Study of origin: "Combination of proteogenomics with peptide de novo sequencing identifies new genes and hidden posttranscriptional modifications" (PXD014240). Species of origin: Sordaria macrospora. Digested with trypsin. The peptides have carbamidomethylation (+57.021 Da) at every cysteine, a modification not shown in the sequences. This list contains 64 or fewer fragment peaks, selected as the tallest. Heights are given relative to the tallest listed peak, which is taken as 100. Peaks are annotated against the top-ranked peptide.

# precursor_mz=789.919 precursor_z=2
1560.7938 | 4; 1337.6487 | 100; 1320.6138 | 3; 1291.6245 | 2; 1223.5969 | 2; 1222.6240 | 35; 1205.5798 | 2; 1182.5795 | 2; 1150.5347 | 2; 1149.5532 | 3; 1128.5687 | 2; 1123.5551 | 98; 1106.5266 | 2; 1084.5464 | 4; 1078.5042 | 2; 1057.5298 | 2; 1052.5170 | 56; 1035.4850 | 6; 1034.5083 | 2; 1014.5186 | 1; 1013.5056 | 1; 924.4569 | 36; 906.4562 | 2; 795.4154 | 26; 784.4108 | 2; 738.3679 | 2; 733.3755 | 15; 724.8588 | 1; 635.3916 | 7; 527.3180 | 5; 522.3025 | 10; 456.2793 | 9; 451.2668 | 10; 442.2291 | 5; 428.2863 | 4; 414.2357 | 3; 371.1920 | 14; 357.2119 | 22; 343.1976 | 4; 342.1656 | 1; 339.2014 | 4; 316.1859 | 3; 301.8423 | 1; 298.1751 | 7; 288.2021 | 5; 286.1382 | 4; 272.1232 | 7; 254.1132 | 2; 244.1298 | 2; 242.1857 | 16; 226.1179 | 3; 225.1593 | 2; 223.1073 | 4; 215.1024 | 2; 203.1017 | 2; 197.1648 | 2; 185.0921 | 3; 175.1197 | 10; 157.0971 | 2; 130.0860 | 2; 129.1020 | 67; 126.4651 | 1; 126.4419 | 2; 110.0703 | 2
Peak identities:
  175.1197 y1 +R
  288.2021 y2 +I
  451.2668 y3 +Y
  522.3025 y4 +A
  635.3916 y5 +L
  795.4154 y6 +C
  924.4569 y7 +E
  1052.5170 y8 +Q
  1123.5551 y9 +A
  1222.6240 y10 +V
  1337.6487 y11 +D
  733.3755 y12²⁺ +K
  242.1857 b2 +LK
  357.2119 b3 +D
  456.2793 b4 +V
  527.3180 b5 +A
  784.4108 b7 +QE
  1057.5298 b9 +CL
  1128.5687 b10 +A
  1291.6245 b11 +Y
  906.4562 y7-H2O
  1034.5083 y8-H2O
  1035.4850 y8-NH3
  1106.5266 y9-NH3
  1320.6138 y11-NH3
  724.8588 y12-NH3²⁺
  225.1593 b2-NH3
  339.2014 b3-H2O
  428.2863 a4
  215.1024 int. DV
  244.1298 int. KD
  286.1382 int. DVA
  343.1976 int. KDV
  414.2357 int. KDVA
Candidate peptides:
- LKDVAQECLAYIR | 0.99
Modified residues: only the fixed ones; Formula: C69H115N19O21S; Cleavages seen: 12 of 12; Taxon: Sordaria macrospora; Observed mass: 1577.823 Da; Stretches of unproven order: none